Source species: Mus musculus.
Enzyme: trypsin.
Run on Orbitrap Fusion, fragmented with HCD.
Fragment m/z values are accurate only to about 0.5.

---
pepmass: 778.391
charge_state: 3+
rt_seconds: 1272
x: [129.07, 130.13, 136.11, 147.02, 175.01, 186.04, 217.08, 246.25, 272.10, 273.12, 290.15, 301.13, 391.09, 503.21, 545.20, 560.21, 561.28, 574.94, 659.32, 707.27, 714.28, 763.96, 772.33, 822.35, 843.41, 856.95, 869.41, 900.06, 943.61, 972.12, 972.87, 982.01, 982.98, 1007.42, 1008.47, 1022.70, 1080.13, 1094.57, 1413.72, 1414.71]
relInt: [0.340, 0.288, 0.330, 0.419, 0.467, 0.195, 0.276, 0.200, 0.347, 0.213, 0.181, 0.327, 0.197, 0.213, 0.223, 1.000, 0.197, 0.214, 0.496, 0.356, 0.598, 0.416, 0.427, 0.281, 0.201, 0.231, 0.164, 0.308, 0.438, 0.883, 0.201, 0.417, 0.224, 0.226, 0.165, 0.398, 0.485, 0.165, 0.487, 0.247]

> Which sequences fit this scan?
SSDTGSSNALPKESENAIIREK
Conf.: 99%
Next best: nothing close

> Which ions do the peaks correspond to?
129.07 → y1-H2O
147.02 → y1
175.01 → b2
217.08 → y3++
272.10 → b3-H2O
290.15 → b3
391.09 → b4
545.20 → y4
659.32 → y11++
707.27 → y12++
763.96 → y13++
772.33 → parent-H2O+++
843.41 → y7
856.95 → y15++
900.06 → y16++
943.61 → y17++
972.12 → y18++
1022.70 → y19++
1080.13 → y20++
1413.72 → y12
1414.71 → y12 iso1

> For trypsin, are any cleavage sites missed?
2 found, after K12 and R20.

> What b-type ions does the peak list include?
b2, b3 and b4.

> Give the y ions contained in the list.
y1, y3, y4, y7, y11, y12, y13, y15, y16, y17, y18, y19 and y20.